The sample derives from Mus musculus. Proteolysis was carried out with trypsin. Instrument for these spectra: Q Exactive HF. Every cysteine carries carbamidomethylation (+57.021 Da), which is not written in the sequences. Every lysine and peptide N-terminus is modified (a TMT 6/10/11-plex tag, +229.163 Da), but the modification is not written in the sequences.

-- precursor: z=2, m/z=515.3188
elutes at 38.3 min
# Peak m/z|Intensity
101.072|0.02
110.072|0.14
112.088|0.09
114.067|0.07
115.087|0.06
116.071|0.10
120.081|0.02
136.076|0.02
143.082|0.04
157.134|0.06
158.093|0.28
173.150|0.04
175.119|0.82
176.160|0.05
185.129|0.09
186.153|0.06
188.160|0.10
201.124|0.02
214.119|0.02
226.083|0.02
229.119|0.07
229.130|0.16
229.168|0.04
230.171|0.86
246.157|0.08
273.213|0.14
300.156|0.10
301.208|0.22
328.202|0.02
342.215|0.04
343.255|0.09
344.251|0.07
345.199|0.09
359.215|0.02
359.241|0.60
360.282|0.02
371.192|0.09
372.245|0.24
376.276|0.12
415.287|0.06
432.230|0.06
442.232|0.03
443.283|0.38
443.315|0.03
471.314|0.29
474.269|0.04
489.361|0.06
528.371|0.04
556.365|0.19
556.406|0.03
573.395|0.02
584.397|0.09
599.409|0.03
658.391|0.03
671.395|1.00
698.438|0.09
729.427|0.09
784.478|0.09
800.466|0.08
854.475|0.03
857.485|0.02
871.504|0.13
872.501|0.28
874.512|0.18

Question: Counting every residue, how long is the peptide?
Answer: Residue count: 8.

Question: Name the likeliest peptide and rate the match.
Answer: AAALDLAR
Reliability: 99%

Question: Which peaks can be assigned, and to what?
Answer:
| m/z | ion |
|---|---|
| 112.088 | imm R-NH3 |
| 115.087 | AA-CO internal |
| 143.082 | AA internal |
| 157.134 | AL-CO internal |
| 158.093 | y1-NH3 |
| 175.119 | y1 |
| 185.129 | AL internal |
| 201.124 | LD-CO internal |
| 229.119 | LD internal |
| 229.130 | y2-NH3 |
| 230.171 | intact tag |
| 246.157 | y2 |
| 273.213 | a1 |
| 300.156 | ALD internal |
| 301.208 | b1 |
| 342.215 | y3-NH3 |
| 344.251 | a2 |
| 359.241 | y3 |
| 371.192 | AALD internal |
| 372.245 | b2 |
| 415.287 | a3 |
| 443.283 | b3 |
| 474.269 | y4 |
| 528.371 | a4 |
| 556.365 | b4 |
| 658.391 | y6 |
| 671.395 | b5 |
| 729.427 | y7 |
| 784.478 | b6 |